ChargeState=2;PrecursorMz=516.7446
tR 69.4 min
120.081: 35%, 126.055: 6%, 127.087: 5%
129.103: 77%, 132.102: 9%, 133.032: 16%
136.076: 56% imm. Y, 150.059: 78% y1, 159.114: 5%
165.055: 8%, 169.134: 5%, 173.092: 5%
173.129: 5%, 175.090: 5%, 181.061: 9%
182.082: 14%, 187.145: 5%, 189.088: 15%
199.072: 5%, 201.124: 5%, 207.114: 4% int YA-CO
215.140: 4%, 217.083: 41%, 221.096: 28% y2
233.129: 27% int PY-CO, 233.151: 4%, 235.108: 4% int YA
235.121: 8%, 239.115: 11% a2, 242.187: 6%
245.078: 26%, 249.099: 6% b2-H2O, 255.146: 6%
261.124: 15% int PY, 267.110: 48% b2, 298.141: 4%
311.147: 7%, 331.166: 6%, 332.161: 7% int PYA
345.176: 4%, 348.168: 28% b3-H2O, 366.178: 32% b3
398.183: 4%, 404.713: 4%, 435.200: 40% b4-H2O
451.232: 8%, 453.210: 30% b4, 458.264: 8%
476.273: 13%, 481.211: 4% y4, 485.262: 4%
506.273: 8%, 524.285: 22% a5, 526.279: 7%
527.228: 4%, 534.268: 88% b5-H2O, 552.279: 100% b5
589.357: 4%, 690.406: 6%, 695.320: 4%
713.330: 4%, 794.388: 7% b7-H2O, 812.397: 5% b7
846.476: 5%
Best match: HEVSVPYAM
Match probability: 99%
Elemental formula: C46H69N11O14S
Calculated monoisotopic mass: 1031.4746 Da
Precursor error: +0.0 ppm
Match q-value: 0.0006
Protein: RNA-binding protein 7 (RBM7, Q9Y580)
Precursor neutral mass: 1031.475 Da
Order not fixed by the main ion series: H1-E2, P6-Y7

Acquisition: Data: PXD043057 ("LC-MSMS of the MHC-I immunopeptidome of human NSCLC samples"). Organism: Homo sapiens. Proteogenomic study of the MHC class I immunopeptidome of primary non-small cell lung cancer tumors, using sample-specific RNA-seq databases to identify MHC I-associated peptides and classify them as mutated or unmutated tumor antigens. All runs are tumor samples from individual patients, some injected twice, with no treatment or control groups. Sample details: material: lung tumor tissue; clinical group: non-small cell lung carcinoma; extract: MHC class I immunoprecipitation (W6/32), eluted peptides. The samples were not digested with a protease. Measured on orbitrap.